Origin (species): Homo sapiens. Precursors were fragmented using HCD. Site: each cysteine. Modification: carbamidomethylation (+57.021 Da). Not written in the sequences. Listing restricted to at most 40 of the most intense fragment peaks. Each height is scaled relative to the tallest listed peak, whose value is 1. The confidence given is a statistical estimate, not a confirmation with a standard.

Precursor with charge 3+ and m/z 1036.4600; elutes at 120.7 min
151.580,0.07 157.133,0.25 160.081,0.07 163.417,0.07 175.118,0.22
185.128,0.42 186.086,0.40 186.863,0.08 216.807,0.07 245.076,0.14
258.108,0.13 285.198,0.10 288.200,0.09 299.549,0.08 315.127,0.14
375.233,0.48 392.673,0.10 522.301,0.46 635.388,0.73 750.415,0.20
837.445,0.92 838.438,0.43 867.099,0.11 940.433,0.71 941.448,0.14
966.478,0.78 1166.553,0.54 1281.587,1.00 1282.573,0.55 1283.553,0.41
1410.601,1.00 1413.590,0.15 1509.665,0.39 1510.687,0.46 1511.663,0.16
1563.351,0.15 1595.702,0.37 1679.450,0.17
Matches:
1) (+42.01)-LVLDCHYPEDEVGQEDEAESDIFSIR, probable
Molecular formula: C133H199N33O51S
Monoisotopic mass: 3106.3713 Da
Precursor error: -4.2 ppm
Source protein: Complement component 1 Q subcomponent-binding protein, mitochondrial (C1QBP, Q07021)
Location: 182-207
Protein's organism: Homo sapiens
Residues the ladder does not order: L1-E11, G13-E15, E17-A18
What each peak is:
151.580,0.07(unassigned) 157.133,0.25(unassigned) 160.081,0.07(unassigned) 163.417,0.07(unassigned) 175.118,0.22(y1)
185.128,0.42(unassigned) 186.086,0.40(int. GQ) 186.863,0.08(unassigned) 216.807,0.07(unassigned) 245.076,0.14(int. ED)
258.108,0.13(int. QE) 285.198,0.10(unassigned) 288.200,0.09(y2) 299.549,0.08(unassigned) 315.127,0.14(int. GQE)
375.233,0.48(y3) 392.673,0.10(unassigned) 522.301,0.46(y4) 635.388,0.73(y5) 750.415,0.20(y6)
837.445,0.92(y7) 838.438,0.43(unassigned) 867.099,0.11(unassigned) 940.433,0.71(unassigned) 941.448,0.14(unassigned)
966.478,0.78(y8) 1166.553,0.54(y10) 1281.587,1.00(y11) 1282.573,0.55(unassigned) 1283.553,0.41(unassigned)
1410.601,1.00(b24²⁺) 1413.590,0.15(b11) 1509.665,0.39(unassigned) 1510.687,0.46(unassigned) 1511.663,0.16(unassigned)
1563.351,0.15(unassigned) 1595.702,0.37(y14) 1679.450,0.17(unassigned)